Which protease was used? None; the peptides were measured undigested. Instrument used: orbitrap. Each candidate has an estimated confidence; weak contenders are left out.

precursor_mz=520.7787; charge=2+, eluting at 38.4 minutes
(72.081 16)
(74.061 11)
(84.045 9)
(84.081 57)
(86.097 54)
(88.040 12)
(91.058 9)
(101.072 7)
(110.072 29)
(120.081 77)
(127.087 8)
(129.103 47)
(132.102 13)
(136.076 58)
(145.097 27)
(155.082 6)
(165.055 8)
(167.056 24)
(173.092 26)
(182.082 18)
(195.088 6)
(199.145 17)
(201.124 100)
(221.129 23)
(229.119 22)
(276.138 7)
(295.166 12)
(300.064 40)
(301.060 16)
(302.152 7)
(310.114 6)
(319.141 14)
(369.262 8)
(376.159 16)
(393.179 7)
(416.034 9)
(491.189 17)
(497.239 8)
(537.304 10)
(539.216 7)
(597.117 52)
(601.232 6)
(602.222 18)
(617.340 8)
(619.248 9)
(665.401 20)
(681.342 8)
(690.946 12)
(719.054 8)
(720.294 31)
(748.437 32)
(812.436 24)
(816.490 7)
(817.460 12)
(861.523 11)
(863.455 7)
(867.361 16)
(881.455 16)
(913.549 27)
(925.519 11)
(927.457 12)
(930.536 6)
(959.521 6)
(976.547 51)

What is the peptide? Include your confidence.
DLM(+15.99)KKNYL (very likely, 85%) or LDFQKNIY (long shot, 10%)
More than one peptide fits the precursor and some of the fragments.

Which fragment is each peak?
m/z 84.081: immonium K-NH3
m/z 86.097: immonium L/I
m/z 88.040: a1
m/z 132.102: y1
m/z 136.076: immonium Y
m/z 201.124: a2
m/z 229.119: b2
m/z 295.166: y2
m/z 537.304: y4
m/z 665.401: y5
m/z 748.437: y6-CH4SO
m/z 812.436: y6
m/z 861.523: y7-CH4SO
m/z 925.519: y7

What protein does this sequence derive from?
Zinc finger FYVE domain-containing protein 9 (ZFYVE9, O95405), residues 540 to 547.

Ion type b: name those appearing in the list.
b2.

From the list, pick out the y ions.
y1, y2, y4, y5, y6 and y7.